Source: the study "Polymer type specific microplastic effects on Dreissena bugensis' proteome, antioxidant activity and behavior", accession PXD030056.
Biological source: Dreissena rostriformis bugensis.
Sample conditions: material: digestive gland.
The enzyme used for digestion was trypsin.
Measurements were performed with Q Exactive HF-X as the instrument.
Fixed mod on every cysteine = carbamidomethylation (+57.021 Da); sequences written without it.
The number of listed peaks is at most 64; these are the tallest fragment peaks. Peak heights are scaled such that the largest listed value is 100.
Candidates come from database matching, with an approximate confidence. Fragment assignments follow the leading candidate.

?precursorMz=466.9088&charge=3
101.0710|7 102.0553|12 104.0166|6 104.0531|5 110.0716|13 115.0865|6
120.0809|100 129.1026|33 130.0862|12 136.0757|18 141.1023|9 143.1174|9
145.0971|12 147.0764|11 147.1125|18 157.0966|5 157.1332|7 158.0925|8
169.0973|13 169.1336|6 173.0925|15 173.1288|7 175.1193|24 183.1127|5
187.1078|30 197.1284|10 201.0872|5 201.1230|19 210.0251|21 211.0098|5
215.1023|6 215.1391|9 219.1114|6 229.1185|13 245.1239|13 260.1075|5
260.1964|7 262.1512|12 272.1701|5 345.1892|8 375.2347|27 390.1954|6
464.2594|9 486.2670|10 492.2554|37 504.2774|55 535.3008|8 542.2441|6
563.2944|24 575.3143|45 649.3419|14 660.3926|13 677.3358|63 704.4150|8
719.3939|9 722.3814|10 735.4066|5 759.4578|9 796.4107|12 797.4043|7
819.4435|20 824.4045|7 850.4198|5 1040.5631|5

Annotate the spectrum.
  102.06 imm E
  120.08 imm F
  158.09 y1-NH3+
  173.09 internal AE-CO
  173.13 internal IS-CO
  175.12 y1+
  183.11 internal IS-H2O
  201.09 internal AE
  201.12 internal IS
  219.11 internal FA
  245.12 y2-NH3+
  262.15 y2+
  345.19 b3+
  375.23 y3+
  464.26 a4+
  486.27 y4-H2O+
  492.26 b4+
  504.28 y4+
  535.30 a5+
  563.29 b5+
  575.31 y5+
  649.34 a6+
  677.34 b6+
  722.38 y6+
  796.41 a7+
  824.40 b7+

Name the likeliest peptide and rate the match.
- RTSFANFAEISR, 99%

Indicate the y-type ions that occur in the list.
y1, y2, y3, y4, y5 and y6.

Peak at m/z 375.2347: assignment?
Peak m/z 375.2347 -> y3+: the last 3 residues (ISR), charge 1+.

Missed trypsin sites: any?
Cleavage was missed after R1, for a total of 1.

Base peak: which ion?
m/z 120.0809 is due to imm F, that is, the immonium ion of phenylalanine.